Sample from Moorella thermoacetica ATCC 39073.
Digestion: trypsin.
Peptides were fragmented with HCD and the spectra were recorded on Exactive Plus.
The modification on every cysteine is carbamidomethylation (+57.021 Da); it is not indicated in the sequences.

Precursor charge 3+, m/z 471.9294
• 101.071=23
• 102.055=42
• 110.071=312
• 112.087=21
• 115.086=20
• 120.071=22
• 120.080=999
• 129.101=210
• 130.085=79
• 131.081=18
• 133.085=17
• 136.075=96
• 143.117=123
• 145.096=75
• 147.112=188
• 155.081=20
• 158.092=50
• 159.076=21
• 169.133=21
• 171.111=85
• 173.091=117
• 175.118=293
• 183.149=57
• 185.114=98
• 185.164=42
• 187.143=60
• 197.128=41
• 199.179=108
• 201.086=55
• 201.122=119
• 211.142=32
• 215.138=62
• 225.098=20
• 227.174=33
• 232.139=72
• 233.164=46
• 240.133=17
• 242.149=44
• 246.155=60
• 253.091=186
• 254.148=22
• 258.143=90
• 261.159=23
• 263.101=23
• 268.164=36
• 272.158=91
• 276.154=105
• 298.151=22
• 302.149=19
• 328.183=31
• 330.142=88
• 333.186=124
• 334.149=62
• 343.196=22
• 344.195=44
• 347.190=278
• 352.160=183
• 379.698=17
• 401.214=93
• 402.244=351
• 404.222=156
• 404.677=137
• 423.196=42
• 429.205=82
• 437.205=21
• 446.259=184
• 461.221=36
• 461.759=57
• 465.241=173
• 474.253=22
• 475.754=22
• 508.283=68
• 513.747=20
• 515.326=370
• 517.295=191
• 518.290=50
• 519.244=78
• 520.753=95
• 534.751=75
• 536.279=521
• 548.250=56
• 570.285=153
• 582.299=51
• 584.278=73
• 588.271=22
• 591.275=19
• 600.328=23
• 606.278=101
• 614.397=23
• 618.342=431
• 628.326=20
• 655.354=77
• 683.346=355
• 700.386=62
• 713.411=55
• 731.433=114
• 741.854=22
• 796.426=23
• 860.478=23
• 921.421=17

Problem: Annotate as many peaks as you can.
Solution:
y1+ +K	147.11
y2+ +E	276.15
y3+ +A	347.19
y4+ +V	446.26
y5+ +A	517.30
y6+ +T	618.34
b2+ +HD	253.09
b3+ +V	352.16
b4+ +L	465.24
b5+ +A	536.28
b6+ +F	683.35
b7+ +L	796.43
y1-H2O+	129.10
y1-NH3+	130.09
y2-H2O+	258.14
y6-H2O+	600.33
y7-H2O+	713.41
y8-H2O+	860.48
b3-H2O+	334.15
b9-H2O++	475.75
a2+	225.10
a5+	508.28
a6+	655.35
int(AV-CO)	143.12
int(TA-CO)	145.10
int(TA-H2O)	155.08
int(AV)	171.11
int(TA)	173.09
int(LT-CO)	187.14
int(LT-H2O)	197.13
int(AE)	201.09
int(LT)	215.14
int(FL-CO)	233.16
int(AVA)	242.15
int(TAV-H2O)	254.15
int(FL)	261.16
int(TAV)	272.16
int(DVL)	328.18
int(TAVA)	343.20
imm E	102.06
imm H	110.07
imm F	120.08

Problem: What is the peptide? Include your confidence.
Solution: HDVLAFLTAVAEK, very high, 99%

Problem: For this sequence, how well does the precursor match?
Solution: The expected m/z is 471.9294, making the error 0.0 ppm.

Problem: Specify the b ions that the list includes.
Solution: b2, b3, b4, b5, b6 and b7.

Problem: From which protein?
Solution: Adenylosuccinate lyase (Moth_2052, Q2RGU1), residues 68 to 80; it is shared, with other genes numbering 1.

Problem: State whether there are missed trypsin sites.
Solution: Missed sites: 0.